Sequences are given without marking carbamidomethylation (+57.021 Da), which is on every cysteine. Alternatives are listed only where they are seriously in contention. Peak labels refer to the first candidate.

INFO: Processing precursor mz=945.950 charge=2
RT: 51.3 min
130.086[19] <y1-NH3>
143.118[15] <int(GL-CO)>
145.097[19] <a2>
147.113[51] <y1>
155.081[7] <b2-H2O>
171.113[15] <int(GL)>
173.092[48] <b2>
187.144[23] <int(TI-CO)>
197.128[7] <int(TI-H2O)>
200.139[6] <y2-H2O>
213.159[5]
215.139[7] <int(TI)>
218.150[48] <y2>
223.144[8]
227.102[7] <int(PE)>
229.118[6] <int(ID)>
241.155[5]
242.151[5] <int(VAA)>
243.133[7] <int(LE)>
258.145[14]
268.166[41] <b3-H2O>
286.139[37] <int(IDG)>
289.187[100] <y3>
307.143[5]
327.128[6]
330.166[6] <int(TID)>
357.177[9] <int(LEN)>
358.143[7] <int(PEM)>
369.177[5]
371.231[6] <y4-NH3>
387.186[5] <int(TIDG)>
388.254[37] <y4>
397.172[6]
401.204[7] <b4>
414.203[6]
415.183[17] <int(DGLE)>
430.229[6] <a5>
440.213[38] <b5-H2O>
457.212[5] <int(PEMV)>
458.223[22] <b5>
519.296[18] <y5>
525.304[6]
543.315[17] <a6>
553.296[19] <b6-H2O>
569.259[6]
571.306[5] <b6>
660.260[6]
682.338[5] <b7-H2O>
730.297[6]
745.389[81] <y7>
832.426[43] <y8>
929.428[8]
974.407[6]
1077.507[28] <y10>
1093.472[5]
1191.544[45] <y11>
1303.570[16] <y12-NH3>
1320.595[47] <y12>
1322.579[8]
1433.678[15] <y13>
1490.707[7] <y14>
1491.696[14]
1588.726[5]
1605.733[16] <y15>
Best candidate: ATIDGLENMNSPEMVAAK
Conf.: 99%
Formula: C78H131N21O29S2
Theoretical neutral mass: 1889.8863 Da
Intensity explained: 88%
Bond coverage: 14 of 17
Protein match: Small ribosomal subunit protein uS5 (rpsE, P0A7W3)
Neutral mass: 1889.885 Da

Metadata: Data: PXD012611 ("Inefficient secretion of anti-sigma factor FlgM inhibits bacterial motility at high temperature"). This one is from Escherichia coli. Sample details: run type: fraction series; material: cells; pool: peptides of all growth temperatures (37°C and 42°C); extract: high pH reversed-phase peptide fraction. The protein sample was treated with trypsin for digestion. Mass spectrometer: Q Exactive.